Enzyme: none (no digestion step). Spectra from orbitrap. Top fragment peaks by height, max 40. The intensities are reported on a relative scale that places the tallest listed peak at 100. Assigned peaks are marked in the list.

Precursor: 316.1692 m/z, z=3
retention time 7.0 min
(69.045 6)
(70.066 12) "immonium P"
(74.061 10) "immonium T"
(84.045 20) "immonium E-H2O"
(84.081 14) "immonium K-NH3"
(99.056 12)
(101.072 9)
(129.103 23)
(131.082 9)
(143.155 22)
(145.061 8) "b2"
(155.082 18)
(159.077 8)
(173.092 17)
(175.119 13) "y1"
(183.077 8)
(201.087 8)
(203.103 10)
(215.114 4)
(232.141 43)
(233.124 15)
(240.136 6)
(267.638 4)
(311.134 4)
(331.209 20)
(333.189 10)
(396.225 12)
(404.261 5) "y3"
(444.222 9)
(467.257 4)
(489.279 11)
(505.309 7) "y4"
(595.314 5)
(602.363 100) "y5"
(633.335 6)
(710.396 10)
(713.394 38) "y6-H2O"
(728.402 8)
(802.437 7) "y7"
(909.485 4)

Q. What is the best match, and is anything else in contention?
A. GSAEPTKTR
Probability correct: 0.95
Runners-up: nothing close

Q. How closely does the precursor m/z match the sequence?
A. From the calculated m/z, 316.1699, an error of -2.3 ppm follows.

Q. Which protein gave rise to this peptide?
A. ADP-ribosylation factor GTPase-activating protein 1 (ARFGAP1, Q8N6T3), residues 333 to 341.

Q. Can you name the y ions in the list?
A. y1, y3, y4, y5 and y7.

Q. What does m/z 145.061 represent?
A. Peak at m/z 145.061, assigned b2: the first 2 residues (GS), charge 1+.